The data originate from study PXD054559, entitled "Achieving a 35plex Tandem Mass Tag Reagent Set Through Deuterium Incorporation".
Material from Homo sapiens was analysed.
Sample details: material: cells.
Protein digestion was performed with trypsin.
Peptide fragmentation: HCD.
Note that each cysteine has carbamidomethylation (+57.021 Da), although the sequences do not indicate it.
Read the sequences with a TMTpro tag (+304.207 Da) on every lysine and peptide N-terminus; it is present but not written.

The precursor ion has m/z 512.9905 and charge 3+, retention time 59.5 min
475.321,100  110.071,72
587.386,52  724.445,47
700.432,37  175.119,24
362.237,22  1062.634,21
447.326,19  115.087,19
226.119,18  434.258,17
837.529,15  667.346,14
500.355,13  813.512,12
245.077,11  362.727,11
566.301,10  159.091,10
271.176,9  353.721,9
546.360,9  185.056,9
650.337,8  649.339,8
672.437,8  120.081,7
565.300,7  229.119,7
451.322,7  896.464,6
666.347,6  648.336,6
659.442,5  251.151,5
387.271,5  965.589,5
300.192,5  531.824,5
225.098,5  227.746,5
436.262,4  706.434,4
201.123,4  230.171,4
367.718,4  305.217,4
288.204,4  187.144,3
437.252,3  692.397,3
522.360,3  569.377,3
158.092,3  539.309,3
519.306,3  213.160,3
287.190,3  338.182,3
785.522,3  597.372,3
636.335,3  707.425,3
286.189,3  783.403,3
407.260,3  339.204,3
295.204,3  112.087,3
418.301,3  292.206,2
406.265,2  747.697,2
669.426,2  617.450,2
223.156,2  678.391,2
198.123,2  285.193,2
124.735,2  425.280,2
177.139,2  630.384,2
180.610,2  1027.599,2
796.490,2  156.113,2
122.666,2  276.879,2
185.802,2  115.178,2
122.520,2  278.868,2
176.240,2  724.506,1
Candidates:
1) GLPQLHSLVLR (confident)
Elemental formula: C64[13C]7H122N18[15N]2O17
Cleavages seen: 10 of 10
Species: Homo sapiens
Measured neutral mass: 1535.950 Da
Cleavage: one end was not made by the enzyme
Order taken from the database: none
Identified fragments: 475.32 is b2 | 110.07 is imm H | 587.39 is y5 | 724.45 is y6 | 700.43 is b4 | 175.12 is y1 | 362.24 is b1 | 1062.63 is y9 | 447.33 is a2 | 226.12 is internal PQ | 837.53 is y7 | 500.36 is y4 | 813.51 is b5 | 362.73 is y6^2 | 271.18 is y2-NH3 | 353.72 is y6-H2O^2 | 672.44 is a4 | 251.15 is internal LH | 387.27 is y3 | 965.59 is y8 | 300.19 is internal SLV | 531.82 is y9^2 | 225.10 is internal HS | 706.43 is y6-H2O | 201.12 is internal SL | 305.22 is intact tag | 288.20 is y2 | 437.25 is internal HSLV | 569.38 is y5-H2O | 158.09 is y1-NH3 | 519.31 is b7^2 | 213.16 is internal LV | 338.18 is internal LHS | 785.52 is a5 | 707.43 is y6-NH3 | 339.20 is internal LPQ | 112.09 is imm R-NH3 | 223.16 is internal LH-CO | 198.12 is internal PQ-CO | 285.19 is y5-H2O^2 | 796.49 is b5-NH3